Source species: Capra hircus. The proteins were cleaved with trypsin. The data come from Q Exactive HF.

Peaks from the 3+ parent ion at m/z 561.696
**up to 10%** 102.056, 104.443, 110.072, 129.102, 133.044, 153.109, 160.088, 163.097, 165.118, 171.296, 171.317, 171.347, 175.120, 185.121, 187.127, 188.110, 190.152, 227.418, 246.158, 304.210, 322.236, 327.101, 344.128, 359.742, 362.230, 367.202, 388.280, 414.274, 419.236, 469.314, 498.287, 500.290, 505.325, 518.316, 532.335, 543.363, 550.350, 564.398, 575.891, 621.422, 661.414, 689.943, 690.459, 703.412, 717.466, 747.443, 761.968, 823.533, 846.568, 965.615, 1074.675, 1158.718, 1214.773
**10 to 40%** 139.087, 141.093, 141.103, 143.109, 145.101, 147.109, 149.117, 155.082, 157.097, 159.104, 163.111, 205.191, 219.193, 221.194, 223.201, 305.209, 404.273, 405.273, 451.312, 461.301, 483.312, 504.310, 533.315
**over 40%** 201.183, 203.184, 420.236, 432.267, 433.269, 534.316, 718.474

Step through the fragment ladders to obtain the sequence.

Precursor (3+) at m/z 561.696: neutral mass 1682.066 Da.

y ions: C-terminus first, starting mass water plus a proton (19.018):
y1 451.312: +432.294 = K(+304.21)
y2 564.398: +113.086 = L/I
y3 621.422: +57.024 = G
y4 718.474: +97.052 = P
Step from the last y ion to MH+: 964.60 = a stretch of undetermined residues

Beginning at a proton (1.007), read the b ions from the N-terminus:
b1 420.236: +419.229 = D with the terminal +304.21
b2 533.315: +113.079 = L/I
b3 965.615: +432.300 = K(+304.21)

Peptide: (itraq8)-DIK(itraq8)PGLK(itraq8) | calculated mass: 1682.086 Da. Note that the steps do not separate L from I.

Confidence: 0.90
Ions assigned: {"451.312": "y(1)", "564.398": "y(2)", "621.422": "y(3)", "718.474": "y(4)", "359.742": "y(4)++", "575.891": "y(5)++", "420.236": "b(1)", "533.315": "b(2)", "965.615": "b(3)", "483.312": "b(3)++", "1214.773": "b(6)-H2O", "505.325": "a(2)", "305.209": "intact tag"}